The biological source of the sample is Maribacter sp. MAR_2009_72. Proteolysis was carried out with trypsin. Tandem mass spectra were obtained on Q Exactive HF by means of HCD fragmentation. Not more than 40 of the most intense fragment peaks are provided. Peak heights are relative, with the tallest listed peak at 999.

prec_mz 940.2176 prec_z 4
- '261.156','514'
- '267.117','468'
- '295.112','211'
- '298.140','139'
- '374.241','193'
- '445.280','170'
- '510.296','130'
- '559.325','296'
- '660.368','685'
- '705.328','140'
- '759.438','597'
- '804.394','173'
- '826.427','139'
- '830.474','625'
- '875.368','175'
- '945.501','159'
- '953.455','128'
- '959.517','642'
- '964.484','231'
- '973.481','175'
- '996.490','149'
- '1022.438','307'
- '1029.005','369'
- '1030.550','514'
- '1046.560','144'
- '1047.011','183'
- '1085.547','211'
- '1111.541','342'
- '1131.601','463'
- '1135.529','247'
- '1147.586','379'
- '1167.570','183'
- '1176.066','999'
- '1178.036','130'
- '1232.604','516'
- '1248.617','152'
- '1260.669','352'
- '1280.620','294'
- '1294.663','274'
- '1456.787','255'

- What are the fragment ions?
  261.156: y2 +NK
374.241: y3 +I
445.280: y4 +A
559.325: y5 +N
660.368: y6 +T
759.438: y7 +V
830.474: y8 +A
959.517: y9 +E
1030.550: y10 +A
1131.601: y11 +T
1294.663: y12 +Y
295.112: b2 +MY
705.328: b6
804.394: b7 +V
973.481: b18++
1047.011: b19++ +F
1111.541: b20++ +E
1176.066: b21++ +E
1232.604: b22++ +L
964.484: b18-H2O++
267.117: a2
298.140: int. PAE
510.296: int. PAELV

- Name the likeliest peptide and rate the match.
  MYPAELVKPMRDDLASAGFEELYTAEAVTNAINK
Confidence in the match: 0.99

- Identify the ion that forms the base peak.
  The identity of the m/z 1176.066 peak is b21++: the first 21 residues (MYPAELVKPMRDDLASAGFEE), charge 2+.